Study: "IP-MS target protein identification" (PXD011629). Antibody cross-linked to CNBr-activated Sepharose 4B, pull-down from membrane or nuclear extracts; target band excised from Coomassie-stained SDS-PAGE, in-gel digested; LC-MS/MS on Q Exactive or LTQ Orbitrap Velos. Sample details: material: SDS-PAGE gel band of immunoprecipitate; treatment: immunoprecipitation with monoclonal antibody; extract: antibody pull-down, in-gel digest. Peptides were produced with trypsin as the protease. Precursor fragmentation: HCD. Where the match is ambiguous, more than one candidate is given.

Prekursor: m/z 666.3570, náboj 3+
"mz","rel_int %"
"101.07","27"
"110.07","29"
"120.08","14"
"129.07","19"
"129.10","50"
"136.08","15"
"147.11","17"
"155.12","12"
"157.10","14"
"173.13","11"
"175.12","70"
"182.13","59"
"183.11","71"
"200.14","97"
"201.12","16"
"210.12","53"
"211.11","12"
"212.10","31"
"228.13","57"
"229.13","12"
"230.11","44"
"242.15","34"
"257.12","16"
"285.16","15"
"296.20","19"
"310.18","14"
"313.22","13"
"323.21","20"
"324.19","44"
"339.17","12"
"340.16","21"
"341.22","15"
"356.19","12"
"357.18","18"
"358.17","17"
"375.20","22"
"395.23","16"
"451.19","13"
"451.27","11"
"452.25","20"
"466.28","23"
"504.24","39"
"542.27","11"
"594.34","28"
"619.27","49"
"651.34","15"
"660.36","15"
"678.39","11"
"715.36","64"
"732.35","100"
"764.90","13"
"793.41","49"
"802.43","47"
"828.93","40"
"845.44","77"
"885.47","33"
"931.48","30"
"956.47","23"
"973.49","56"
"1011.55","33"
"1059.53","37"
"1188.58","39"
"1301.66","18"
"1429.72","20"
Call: QVIAGVGALEQEHAQYKR (confident, 99%)
Modifications: none | Precursor error: +0.1 ppm | Explained intensity: 57% | Bond coverage: 13 of 17 | From protein: Ras GTPase-activating protein 3 (RASA3, Q14644) | Protein positions: 782-799 | Measured neutral mass: 1996.049 Da | Residues the ladder does not order: Q1-V2, G7-A8, H13-A14, Y16-K17
Fragment ions:
200.14	a2
175.12	y1
715.36	y12^2
228.13	b2
210.12	b2-H2O
129.10	int GV-CO
793.41	y14^2
802.43	y6
324.19	b3-NH3
828.93	y15^2
1188.58	y9
1059.53	y8
242.15	int IAG
885.47	y16^2
931.48	y7
110.07	immonium H
594.34	y4
101.07	a1
466.28	y3
323.21	b3-H2O
1429.72	y12
452.25	b5-NH3
129.07	int AG
1301.66	y10
395.23	b4-NH3
341.22	b3
660.36	precursor-H2O^3
285.16	int AGVG
136.08	immonium Y
651.34	y10^2
157.10	int GV
313.22	a3
764.90	y13^2
211.11	b2-NH3
451.27	b5-H2O
678.39	b8-H2O